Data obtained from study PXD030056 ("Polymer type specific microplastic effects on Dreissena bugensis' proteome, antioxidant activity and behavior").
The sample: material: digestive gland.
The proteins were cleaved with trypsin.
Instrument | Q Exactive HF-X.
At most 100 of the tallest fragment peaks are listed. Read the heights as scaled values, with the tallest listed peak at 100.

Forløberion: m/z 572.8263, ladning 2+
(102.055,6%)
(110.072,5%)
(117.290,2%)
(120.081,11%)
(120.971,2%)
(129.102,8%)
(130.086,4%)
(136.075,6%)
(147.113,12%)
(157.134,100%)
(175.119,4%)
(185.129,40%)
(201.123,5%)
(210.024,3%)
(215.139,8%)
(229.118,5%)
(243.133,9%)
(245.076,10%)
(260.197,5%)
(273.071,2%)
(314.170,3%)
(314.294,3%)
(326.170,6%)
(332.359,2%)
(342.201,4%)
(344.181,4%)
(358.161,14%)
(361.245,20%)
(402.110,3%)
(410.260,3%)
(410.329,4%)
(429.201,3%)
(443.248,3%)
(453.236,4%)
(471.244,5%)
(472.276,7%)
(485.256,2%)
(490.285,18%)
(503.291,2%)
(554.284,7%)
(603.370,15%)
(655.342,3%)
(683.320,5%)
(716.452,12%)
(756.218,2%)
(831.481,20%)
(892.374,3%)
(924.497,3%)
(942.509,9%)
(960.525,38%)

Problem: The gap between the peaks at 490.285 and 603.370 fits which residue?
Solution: Observed 113.085, residue mass 113.084, matched to leucine or isoleucine (L/I).

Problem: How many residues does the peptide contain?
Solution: 10 residues.

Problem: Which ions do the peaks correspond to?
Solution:
147.113,y1 +K
260.197,y2 +L
361.245,y3 +T
490.285,y4 +E
603.370,y5 +L
716.452,y6 +L
831.481,y7 +D
960.525,y8 +E
185.129,b2 +AL
314.170,b3 +E
429.201,b4 +D
129.102,y1-H2O
130.086,y1-NH3
472.276,y4-H2O
942.509,y8-H2O
157.134,a2
201.123,internal-DL-CO
215.139,internal-TL
229.118,internal-DL
243.133,internal-LE
245.076,internal-ED
326.170,internal-LET-H2O
342.201,internal-DLL
344.181,internal-LET
358.161,internal-LED
471.244,internal-LEDL
102.055,imm(E)

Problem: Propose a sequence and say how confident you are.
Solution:
- ALEDLLETLK (99%)

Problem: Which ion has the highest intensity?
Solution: The peak at m/z 157.134 comes from a2, that is, the first 2 residues (AL), charge 1+, minus CO.

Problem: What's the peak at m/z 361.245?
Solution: The signal at m/z 361.245 corresponds to y3, namely the last 3 residues (TLK), charge 1+.

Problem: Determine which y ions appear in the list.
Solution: y1, y2, y3, y4, y5, y6, y7 and y8.

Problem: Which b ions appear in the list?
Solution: b2, b3 and b4.